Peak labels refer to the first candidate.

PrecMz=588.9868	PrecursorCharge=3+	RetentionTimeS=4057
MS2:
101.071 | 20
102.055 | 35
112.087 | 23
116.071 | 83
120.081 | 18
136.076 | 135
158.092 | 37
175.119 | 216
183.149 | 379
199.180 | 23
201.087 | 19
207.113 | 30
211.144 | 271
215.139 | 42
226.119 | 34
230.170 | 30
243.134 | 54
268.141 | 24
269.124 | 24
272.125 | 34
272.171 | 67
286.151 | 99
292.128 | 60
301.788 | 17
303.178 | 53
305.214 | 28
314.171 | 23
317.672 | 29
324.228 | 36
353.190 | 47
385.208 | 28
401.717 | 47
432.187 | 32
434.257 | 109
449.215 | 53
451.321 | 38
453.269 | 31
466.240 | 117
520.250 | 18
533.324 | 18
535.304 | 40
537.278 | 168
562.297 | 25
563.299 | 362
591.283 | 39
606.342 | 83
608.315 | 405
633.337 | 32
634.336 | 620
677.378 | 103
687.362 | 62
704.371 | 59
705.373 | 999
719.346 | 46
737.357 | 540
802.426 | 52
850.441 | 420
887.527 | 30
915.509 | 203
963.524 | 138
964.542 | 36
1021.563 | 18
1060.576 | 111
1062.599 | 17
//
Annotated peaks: {"y1 +R": 175.119, "y2 +Q": 303.178, "y3 +Y": 466.240, "y4 +A": 537.278, "y5 +A": 608.315, "y6 +E": 737.357, "y7 +I": 850.441, "y8 +L": 963.524, "y9 +P": 1060.576, "b1 +[+304.2071]-E": 434.257, "b2 +E": 563.299, "b3 +A": 634.336, "b4 +A": 705.373, "b5 +P": 802.426, "b6 +L": 915.509, "y1-NH3": 158.092, "y2-NH3": 286.151, "y3-NH3": 449.215, "y4-NH3": 520.250, "y5-NH3": 591.283, "y6-H2O": 719.346, "b4-H2O": 687.362, "a2": 535.304, "a3": 606.342, "a4": 677.378, "internal PL-CO": 183.149, "internal EA": 201.087, "internal PL": 211.144, "internal IE-CO": 215.139, "internal IE": 243.134, "internal EAA": 272.125, "internal YQ": 292.128, "internal IEA": 314.171, "internal PLI": 324.228, "internal IEAA": 385.208, "internal PLIE": 453.269, "immonium Q": 101.071, "immonium E": 102.055, "immonium R-NH3": 112.087, "immonium Y": 136.076, "cleaved tag": 305.214}
Best match: [+304.2071]-EEAAPLIEAAYQR
Chance of being right: 99%
Mods: a TMTpro tag on the N-terminus
Theoretical neutral mass: 1763.9379 Da
Error: +0.4 ppm
Cleavages seen: 12 of 12

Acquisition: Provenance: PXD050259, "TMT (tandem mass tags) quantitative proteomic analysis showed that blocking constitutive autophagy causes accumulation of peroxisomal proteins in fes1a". Sample origin: Arabidopsis thaliana. Sample conditions: material: seedlings; medium: MS solid medium. Peptides were produced with trypsin as the protease. Instrument used: Q Exactive HF. Fragmentation used: HCD.